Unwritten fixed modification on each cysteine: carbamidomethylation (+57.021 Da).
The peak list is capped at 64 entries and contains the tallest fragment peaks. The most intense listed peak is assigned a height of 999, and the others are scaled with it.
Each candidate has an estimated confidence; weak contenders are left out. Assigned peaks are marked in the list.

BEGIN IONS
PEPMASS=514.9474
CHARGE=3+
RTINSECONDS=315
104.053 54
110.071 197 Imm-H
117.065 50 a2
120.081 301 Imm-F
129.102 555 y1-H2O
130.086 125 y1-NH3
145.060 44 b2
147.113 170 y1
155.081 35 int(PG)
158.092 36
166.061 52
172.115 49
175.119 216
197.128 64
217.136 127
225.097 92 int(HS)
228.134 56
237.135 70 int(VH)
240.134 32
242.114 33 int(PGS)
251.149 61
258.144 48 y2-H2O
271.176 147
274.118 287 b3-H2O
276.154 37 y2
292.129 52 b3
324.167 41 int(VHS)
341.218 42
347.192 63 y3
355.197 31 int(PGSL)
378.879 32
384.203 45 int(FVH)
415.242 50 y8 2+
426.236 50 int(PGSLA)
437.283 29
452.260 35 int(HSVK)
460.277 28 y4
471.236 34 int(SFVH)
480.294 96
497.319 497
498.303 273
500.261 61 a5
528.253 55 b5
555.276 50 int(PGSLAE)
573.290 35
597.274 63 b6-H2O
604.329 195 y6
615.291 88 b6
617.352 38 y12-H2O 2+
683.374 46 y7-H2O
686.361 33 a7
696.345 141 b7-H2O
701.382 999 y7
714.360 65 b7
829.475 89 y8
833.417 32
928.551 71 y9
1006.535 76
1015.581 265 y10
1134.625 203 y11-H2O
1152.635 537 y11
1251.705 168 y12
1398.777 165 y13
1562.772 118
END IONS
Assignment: GSFVHSVKPGSLAEK, probability 99%
Modifications: none; Formula: C69H111N19O21; Calculated mass: 1541.8202 Da; Precursor mass error: +0.1 ppm; Intensity explained: 73%; Bond coverage: 12 of 14; Stretches of unproven order: G1-S2, G10-S11

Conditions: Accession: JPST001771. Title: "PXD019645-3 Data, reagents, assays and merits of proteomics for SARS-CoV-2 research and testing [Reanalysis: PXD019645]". Experimental condition: material: cells. Digest: trypsin. Spectra from Orbitrap Fusion Lumos.